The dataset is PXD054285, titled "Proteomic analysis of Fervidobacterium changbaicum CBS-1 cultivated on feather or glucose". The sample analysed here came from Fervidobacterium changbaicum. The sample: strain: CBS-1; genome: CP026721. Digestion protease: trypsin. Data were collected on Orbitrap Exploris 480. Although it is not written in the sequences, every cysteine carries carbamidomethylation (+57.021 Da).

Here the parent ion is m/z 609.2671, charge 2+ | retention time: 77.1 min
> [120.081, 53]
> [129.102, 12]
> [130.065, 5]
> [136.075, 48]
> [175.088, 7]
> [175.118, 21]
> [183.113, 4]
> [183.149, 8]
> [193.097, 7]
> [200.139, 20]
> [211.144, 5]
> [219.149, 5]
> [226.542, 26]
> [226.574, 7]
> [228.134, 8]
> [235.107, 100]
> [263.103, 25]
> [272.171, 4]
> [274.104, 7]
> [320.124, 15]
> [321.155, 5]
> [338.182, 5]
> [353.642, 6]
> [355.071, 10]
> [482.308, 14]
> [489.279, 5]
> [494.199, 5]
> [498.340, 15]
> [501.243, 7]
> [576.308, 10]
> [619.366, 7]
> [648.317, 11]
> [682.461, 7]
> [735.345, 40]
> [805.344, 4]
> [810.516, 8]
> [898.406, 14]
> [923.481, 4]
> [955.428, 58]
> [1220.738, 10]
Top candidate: DFGYSFYYR
P(correct): 0.99
PTMs: none
Formula: C60H72N12O16
Matched intensity: 63%
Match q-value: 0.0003
Species: Fervidobacterium changbaicum
Observed mass: 1216.520 Da
Termini: one end was not made by the enzyme
Residues whose order the peaks leave open: D1-F2
Assignments:
> [120.081, 53] "imm(F)"
> [129.102, 12] "unknown"
> [130.065, 5] "unknown"
> [136.075, 48] "imm(Y)"
> [175.088, 7] "unknown"
> [175.118, 21] "y(1)"
> [183.113, 4] "unknown"
> [183.149, 8] "unknown"
> [193.097, 7] "unknown"
> [200.139, 20] "unknown"
> [211.144, 5] "unknown"
> [219.149, 5] "unknown"
> [226.542, 26] "unknown"
> [226.574, 7] "unknown"
> [228.134, 8] "unknown"
> [235.107, 100] "a(2)"
> [263.103, 25] "b(2)"
> [272.171, 4] "unknown"
> [274.104, 7] "unknown"
> [320.124, 15] "b(3)"
> [321.155, 5] "y(2)-NH3"
> [338.182, 5] "y(2)"
> [353.642, 6] "unknown"
> [355.071, 10] "unknown"
> [482.308, 14] "unknown"
> [489.279, 5] "unknown"
> [494.199, 5] "unknown"
> [498.340, 15] "unknown"
> [501.243, 7] "y(3)"
> [576.308, 10] "unknown"
> [619.366, 7] "unknown"
> [648.317, 11] "y(4)"
> [682.461, 7] "unknown"
> [735.345, 40] "y(5)"
> [805.344, 4] "unknown"
> [810.516, 8] "unknown"
> [898.406, 14] "y(6)"
> [923.481, 4] "unknown"
> [955.428, 58] "y(7)"
> [1220.738, 10] "unknown"